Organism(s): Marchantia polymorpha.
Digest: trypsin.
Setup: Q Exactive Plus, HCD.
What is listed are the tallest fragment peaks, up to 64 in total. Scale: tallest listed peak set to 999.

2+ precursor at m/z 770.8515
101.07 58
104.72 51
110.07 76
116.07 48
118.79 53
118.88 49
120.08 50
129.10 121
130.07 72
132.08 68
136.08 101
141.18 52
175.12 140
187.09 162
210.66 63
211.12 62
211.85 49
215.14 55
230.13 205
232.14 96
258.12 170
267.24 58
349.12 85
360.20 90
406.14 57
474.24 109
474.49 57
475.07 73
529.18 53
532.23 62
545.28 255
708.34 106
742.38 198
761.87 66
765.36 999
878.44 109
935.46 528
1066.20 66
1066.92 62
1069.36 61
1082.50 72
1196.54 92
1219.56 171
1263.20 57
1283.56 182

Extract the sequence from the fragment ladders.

For precursor m/z 770.8515 and charge 2+: neutral mass 1539.688 Da.

Take water plus a proton (19.018) as the start and read the y series from the C-terminus:
y1 175.12: +156.10 = R
y2 232.14: +57.02 = G
y3 360.20: +128.06 = Q
y4 474.24: +114.04 = N
y5 545.28: +71.04 = A
y6 708.34: +163.06 = Y
y7 765.36: +57.02 = G
y8 878.44: +113.08 = L/I
y9 935.46: +57.02 = G
y10 1082.50: +147.04 = M(+15.99)
y11 1196.54: +114.04 = N
y12 1283.56: +87.02 = S
From the final y ion to the whole peptide (MH+): 257.14 = a gap that could be A + W, or E + K, or R + T

What the steps support is <257.14>SNM(ox)GLGYANQGR; they leave the rest open. Each L may be isoleucine.

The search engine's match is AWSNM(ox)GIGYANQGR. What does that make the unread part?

Gap 257.14 -> AW (257.116)
Total: 1539.689 Da calculated, 1539.688 Da from the precursor.

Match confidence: 0.99
Assigned peaks: 175.12 [y1+] | 232.14 [y2+] | 360.20 [y3+] | 474.24 [y4+] | 545.28 [y5+] | 708.34 [y6+] | 765.36 [y7+] | 878.44 [y8+] | 935.46 [y9+] | 1082.50 [y10+] | 1196.54 [y11+] | 1283.56 [y12+] | 258.12 [b2+] | 230.13 [a2+] | 101.07 [Imm-Q] | 136.08 [Imm-Y]